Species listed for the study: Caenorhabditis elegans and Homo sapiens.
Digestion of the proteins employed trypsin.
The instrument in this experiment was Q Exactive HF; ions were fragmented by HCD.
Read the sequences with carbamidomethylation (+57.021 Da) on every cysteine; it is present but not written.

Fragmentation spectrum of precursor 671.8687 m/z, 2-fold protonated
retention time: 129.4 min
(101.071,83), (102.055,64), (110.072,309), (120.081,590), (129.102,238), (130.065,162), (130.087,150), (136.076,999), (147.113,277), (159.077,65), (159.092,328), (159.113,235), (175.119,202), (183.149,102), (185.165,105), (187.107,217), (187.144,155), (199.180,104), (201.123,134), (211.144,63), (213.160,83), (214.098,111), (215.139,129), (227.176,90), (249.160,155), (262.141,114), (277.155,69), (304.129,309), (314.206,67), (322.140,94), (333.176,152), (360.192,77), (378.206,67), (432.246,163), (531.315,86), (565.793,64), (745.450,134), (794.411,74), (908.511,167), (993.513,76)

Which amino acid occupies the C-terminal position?
Lysine (K)

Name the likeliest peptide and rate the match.
ASYLYTLVVADK (99%)

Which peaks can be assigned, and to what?
y1-H2O+: 129.102
y1-NH3+: 130.087
immonium Y: 136.076
y1+: 147.113
b2+: 159.077
int(LV-CO): 185.165
int(TL-CO): 187.144
int(LV): 213.160
int(TL): 215.139
int(YL-CO): 249.160
y2+: 262.141
int(YL): 277.155
b3-H2O+: 304.129
int(TLV): 314.206
b3+: 322.140
y3+: 333.176
int(LYT-H2O): 360.192
int(LYT): 378.206
y4+: 432.246
y5+: 531.315
y7+: 745.450
b7-H2O+: 794.411
y8+: 908.511

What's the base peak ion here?
The ion observed at m/z 136.076 is immonium Y. It represents the immonium ion of tyrosine.

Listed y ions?
y1, y2, y3, y4, y5, y7 and y8.

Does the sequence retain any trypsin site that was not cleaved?
No missed sites.